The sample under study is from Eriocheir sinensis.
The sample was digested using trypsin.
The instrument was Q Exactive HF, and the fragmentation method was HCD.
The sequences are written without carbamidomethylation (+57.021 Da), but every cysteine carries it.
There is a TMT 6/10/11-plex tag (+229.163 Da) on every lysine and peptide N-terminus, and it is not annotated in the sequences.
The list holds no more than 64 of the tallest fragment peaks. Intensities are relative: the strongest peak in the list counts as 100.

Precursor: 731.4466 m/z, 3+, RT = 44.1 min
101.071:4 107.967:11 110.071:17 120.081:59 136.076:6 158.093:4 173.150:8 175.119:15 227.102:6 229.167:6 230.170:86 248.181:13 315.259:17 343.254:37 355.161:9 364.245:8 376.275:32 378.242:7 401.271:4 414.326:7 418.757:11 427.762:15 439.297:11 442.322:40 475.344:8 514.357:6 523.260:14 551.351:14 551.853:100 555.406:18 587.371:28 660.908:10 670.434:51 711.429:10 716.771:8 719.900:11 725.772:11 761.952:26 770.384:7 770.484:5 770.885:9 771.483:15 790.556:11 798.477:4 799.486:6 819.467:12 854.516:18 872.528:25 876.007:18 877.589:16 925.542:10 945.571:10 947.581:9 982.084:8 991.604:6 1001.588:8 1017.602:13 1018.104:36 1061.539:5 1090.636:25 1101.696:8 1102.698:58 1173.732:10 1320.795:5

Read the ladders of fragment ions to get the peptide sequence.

The precursor has m/z 731.4466 and charge 3+, which gives a neutral mass of 2191.318 Da.

y ions read from the C-terminal end; the starting point is water plus a proton (19.018):
y1 376.275: +357.257 = K(+229.16)
y3 790.556: +414.281 = perhaps G + K(+229.16) (order unknown)
y4 877.589: +87.033 = S
y6 1102.698: +225.109 = perhaps P + Q (order unknown)
y7 1173.732: +71.034 = A
y8 1320.795: +147.063 = F
MH+ exceeds the last y ion by 871.53, corresponding to a gap, not read here

b series, read from the N-terminus, starting from a proton (1.007):
b1 343.254: +342.247 = L/I with the terminal +229.16
b2 442.322: +99.068 = V
b3 555.406: +113.084 = L/I
b4 670.434: +115.028 = maybe D
b5 771.483: +101.049 = T
b6 872.528: +101.045 = T
b8 1090.636: +218.108 = perhaps A + F (order unknown)

Putting the steps together: LVL(115.028 Da)TTFA(225.109 Da)S(414.281 Da)K. This is not a full sequence. Leu and Ile weigh the same, so both are written L.

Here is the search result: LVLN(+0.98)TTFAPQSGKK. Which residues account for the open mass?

115.028 Da is N(+0.98), whose residues add up to 115.027.
225.109 Da is PQ, whose residues add up to 225.111.
414.281 Da is GK(+229.16), whose residues add up to 414.279.
Peptide mass: 2191.318 Da (calculated).

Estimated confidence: near certain
Fragment annotation: [(101.071, "Q immonium"), (120.081, "F immonium"), (230.170, "cleaved tag"), (315.259, "a1"), (343.254, "b1"), (376.275, "y1"), (414.326, "a2"), (439.297, "y4++"), (442.322, "b2"), (551.853, "y6++"), (555.406, "b3"), (587.371, "y7++"), (660.908, "y8++"), (670.434, "b4"), (711.429, "y9++"), (725.772, "prec-NH3+++"), (761.952, "y10++"), (771.483, "b5"), (790.556, "y3"), (819.467, "y11++"), (854.516, "b6-H2O"), (872.528, "b6"), (876.007, "y12++"), (877.589, "y4"), (925.542, "y13++"), (1001.588, "b7-H2O"), (1090.636, "b8"), (1102.698, "y6"), (1173.732, "y7"), (1320.795, "y8")]